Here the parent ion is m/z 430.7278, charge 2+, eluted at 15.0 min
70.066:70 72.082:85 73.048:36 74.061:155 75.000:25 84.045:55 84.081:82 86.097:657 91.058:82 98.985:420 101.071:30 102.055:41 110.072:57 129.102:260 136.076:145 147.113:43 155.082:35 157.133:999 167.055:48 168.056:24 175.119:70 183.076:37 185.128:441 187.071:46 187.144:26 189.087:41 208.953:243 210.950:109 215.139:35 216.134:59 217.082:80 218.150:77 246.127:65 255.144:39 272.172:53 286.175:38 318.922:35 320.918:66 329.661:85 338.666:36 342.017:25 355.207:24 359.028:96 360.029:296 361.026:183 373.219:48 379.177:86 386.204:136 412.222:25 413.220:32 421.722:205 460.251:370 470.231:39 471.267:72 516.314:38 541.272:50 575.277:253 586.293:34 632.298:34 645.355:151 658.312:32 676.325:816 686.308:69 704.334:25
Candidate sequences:
  ALTDSTPR [0.99]
Modified residues: none; Precursor error: +1.3 ppm; Intensity explained: 58%; Protein match: Nuclear receptor subfamily 4 group A member 3 (NR4A3, Q92570); Organism: Homo sapiens; Order taken from the database: A1-L2
Ions assigned: {"y1 +R": 175.119, "y2 +P": 272.172, "y3 +T": 373.219, "y4 +S": 460.251, "y5 +D": 575.277, "y6 +T": 676.325, "y6²⁺": 338.666, "b2 +AL": 185.128, "b3 +T": 286.175, "y2-NH3": 255.144, "y3-H2O": 355.207, "y6-H2O": 658.312, "y6-H2O²⁺": 329.661, "y7-H2O²⁺": 386.204, "a2": 157.133, "p-H2O²⁺": 421.722, "int. LT-CO": 187.144, "int. ST": 189.087, "int. LT": 215.139, "int. TD": 217.082, "imm P": 70.066, "imm T": 74.061, "imm L/I": 86.097}

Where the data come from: The sample was obtained from Homo sapiens. Recorded for this sample: strain: U2OS; treatment: hydroxyurea; time: 24 h; extract: His10-SUMO-2 conjugate purification (denaturing). The protease here was trypsin. The method of fragmentation was HCD.